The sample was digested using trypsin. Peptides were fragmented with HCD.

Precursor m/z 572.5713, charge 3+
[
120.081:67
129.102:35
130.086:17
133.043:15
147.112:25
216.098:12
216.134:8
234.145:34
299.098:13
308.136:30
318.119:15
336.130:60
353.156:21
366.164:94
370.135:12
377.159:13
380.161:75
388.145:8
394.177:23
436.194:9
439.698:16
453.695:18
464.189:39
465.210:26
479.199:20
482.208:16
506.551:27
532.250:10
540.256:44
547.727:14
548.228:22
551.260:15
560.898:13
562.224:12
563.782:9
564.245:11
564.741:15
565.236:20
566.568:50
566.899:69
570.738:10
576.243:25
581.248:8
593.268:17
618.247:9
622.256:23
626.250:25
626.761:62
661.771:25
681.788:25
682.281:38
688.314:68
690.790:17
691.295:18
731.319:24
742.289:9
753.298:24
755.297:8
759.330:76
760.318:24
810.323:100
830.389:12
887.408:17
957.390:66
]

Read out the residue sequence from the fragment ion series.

Neutral mass 1714.692 Da (precursor m/z 572.5713, 3+).

y-ion series, C-terminus onward, starting at 19.018 (water plus a proton):
y1 147.112: +128.094 = K
y2 234.145: +87.033 = S
y3 394.177: +160.032 = C(+57.02)
y4 465.210: +71.033 = A
y5 593.268: +128.058 = Q
y6 753.298: +160.030 = C(+57.02)
y7 810.323: +57.025 = G
y8 957.390: +147.067 = F
MH+ - last y ion: 758.31 = unidentified residues

Starting from a proton (1.007), the b series reads from the N-terminus:
b ion 336.130: +335.123 = unidentified residues
b ion 464.189: +128.059 = Q
b ion 565.236: +101.047 = T
b ion 622.256: +57.020 = G

b 622.256 plus y 957.390 differs from the neutral mass plus two protons by 137.06 = H

The steps fix [335.123 Da]QTGHFGC[Carbamidomethyl]QAC[Carbamidomethyl]SK, where a mass stands for residues that they leave open.

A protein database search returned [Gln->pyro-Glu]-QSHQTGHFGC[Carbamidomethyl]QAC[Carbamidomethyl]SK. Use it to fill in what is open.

[Gln->pyro-Glu]-QSH weighs 335.123, for the gap of 335.123.
Its calculated mass is 1714.694 Da, and the precursor gives 1714.692.

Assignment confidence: 0.99
Peaks accounted for: 810.323: y7, 380.161: b7++, 566.899: parent-NH3+++, 120.081: immonium F, 957.390: y8, 626.761: y11++, 336.130: b3, 566.568: parent-H2O+++, 464.189: b4, 682.281: y12-NH3++, 129.102: y1-H2O, 234.145: y2, 308.136: a3, 506.551: y13+++, 465.210: y4, 661.771: b12++, 147.112: y1, 626.250: b11++, 681.788: y12-H2O++, 576.243: y10++, 753.298: y6, 394.177: y3, 622.256: b6, 353.156: internal SHQ, 479.199: y8++, 565.236: b5, 453.695: b8++, 691.295: y12++ M+1, 593.268: y5, 130.086: y1-NH3, 690.790: y12++, 482.208: b9++, 133.043: immonium C(cam), 318.119: b3-H2O, 547.727: y9++, 377.159: y6++, 562.224: b10++, 436.194: a4, 742.289: b7-NH3, 618.247: y11-NH3++, 216.134: y2-H2O